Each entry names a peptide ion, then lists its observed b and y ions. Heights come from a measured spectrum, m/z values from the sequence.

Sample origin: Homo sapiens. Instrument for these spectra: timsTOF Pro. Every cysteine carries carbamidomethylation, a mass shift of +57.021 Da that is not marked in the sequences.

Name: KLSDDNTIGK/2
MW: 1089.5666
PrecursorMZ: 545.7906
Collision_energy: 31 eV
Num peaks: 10
418.2660 57 y4+
559.2722 78 b5+
647.3359 58 y6+
673.3151 49 b6+
762.3629 40 y7+
774.3628 74 b7+
849.3948 48 y8+
887.4469 39 b8+
944.4683 29 b9+
962.4789 100 y9+

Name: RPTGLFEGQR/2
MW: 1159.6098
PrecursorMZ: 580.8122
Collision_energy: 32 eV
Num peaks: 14
355.2088 48 b3+
360.1990 74 y3+
412.2303 47 b4+
489.2416 34 y4+
525.3143 42 b5+
636.3100 41 y5+
672.3828 27 b6+
749.3940 53 y6+
801.4254 33 b7+
806.4155 53 y7+
858.4468 100 b8+
907.4632 45 y8+
986.5054 34 b9+
1004.5160 77 y9+

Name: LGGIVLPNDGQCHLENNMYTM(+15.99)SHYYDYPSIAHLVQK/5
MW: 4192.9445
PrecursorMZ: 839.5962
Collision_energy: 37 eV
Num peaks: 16
228.1343 73 b3+
341.2183 53 b4+
374.2398 53 y3+
440.2867 79 b5+
496.7980 69 y9++
553.3708 53 b6+
578.3297 50 y10++
624.3828 25 y5+
695.4199 34 y6+
717.3748 42 y12++
808.5040 100 y7+
895.5359 19 y8+
992.5887 26 y9+
1116.5251 60 y18++
1270.6790 10 y11+
1485.6812 40 y24++

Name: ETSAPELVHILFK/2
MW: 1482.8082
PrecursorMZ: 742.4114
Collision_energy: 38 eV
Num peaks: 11
389.1667 74 b4+
520.3494 62 y4+
657.4083 100 y5+
756.4767 91 y6+
869.5607 95 y7+
998.6033 47 y8+
1095.6561 49 y9+
1190.6416 38 b11+
1253.7252 52 y11+
1337.7100 21 b12+
1354.7729 45 y12+

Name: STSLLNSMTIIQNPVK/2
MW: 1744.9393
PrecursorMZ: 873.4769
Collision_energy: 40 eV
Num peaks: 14
276.1190 69 b3+
389.2031 100 b4+
457.2769 60 y4+
502.2871 66 b5+
616.3301 72 b6+
698.4196 47 y6+
703.3621 80 b7+
811.5036 84 y7+
834.4026 78 b8+
912.5513 40 y8+
1043.5918 29 y9+
1130.6238 61 y10+
1244.6667 47 y11+
1357.7509 55 y12+

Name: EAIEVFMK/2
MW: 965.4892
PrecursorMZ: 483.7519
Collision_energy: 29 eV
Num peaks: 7
201.0870 83 b2+
278.1533 71 y2+
425.2217 72 y3+
524.2901 88 y4+
653.3327 100 y5+
766.4167 92 y6+
837.4539 62 y7+

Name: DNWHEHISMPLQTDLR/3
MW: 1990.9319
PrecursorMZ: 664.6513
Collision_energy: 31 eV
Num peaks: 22
288.2030 80 y2+
421.7402 89 y7++
466.7041 78 b7++
504.2776 100 y4+
510.2201 70 b8++
553.2154 57 b4+
575.7404 59 b9++
587.3184 41 y10++
632.3362 73 y5+
682.2579 39 b5+
744.8381 61 b12++
745.4203 38 y6+
819.3169 62 b6+
842.4730 74 y7+
852.8754 65 b14++
881.9383 14 y14++
932.4009 49 b7+
973.5135 65 y8+
1060.5455 46 y9+
1150.4735 35 b9+
1173.6296 31 y10+
1439.7311 24 y12+

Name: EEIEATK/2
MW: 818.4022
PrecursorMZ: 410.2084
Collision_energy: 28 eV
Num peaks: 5
259.0925 97 b2+
319.1976 59 y3+
448.2402 100 y4+
561.3243 14 y5+
690.3668 43 y6+

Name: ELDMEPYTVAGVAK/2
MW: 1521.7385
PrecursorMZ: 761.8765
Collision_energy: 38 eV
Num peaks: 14
358.1609 15 b3+
374.2398 31 y4+
445.2769 41 y5+
489.2014 21 b4+
544.3453 18 y6+
618.2440 51 b5+
645.3930 100 y7+
808.4564 23 y8+
878.3600 19 b7+
905.5091 43 y9+
1034.5516 16 y10+
1165.5922 3 y11+
1280.6191 23 y12+
1393.7031 17 y13+

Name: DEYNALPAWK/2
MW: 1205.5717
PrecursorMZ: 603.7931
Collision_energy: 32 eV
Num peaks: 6
333.1921 48 y2+
501.2820 46 y4+
614.3661 46 y5+
685.4032 45 y6+
799.4461 100 y7+
962.5094 52 y8+

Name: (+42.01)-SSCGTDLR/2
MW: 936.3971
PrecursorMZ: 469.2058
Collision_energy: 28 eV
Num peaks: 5
288.2030 12 y2+
434.1340 20 b4+
561.2991 100 y5+
721.3298 68 y6+
808.3618 16 y7+

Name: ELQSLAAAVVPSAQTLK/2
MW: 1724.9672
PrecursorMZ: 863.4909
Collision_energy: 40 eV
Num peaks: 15
489.3031 60 y4+
571.3086 68 b5+
642.3457 35 b6+
713.3828 43 b7+
744.4250 23 y7+
784.4199 72 b8+
843.4935 100 y8+
883.4883 40 b9+
942.5619 7 y9+
982.5568 33 b10+
1013.5990 77 y10+
1084.6361 50 y11+
1155.6732 20 y12+
1268.7573 33 y13+
1579.8690 20 b16+

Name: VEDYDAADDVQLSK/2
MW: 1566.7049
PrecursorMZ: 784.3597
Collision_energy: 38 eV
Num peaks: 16
229.1183 92 b2+
344.1452 100 b3+
347.2289 72 y3+
475.2875 66 y4+
574.3559 99 y5+
622.2355 43 b5+
689.3828 44 y6+
764.3098 56 b7+
804.4098 64 y7+
875.4469 75 y8+
879.3367 43 b8+
946.4840 36 y9+
994.3636 21 b9+
1061.5110 33 y10+
1224.5742 20 y11+
1339.6012 61 y12+

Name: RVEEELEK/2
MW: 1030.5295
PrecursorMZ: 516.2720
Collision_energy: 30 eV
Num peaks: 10
276.1554 31 y2+
385.2194 25 b3+
389.2395 40 y3+
514.2620 28 b4+
518.2820 25 y4+
643.3046 100 b5+
647.3246 31 y5+
756.3887 48 b6+
875.4357 28 y7+
885.4312 24 b7+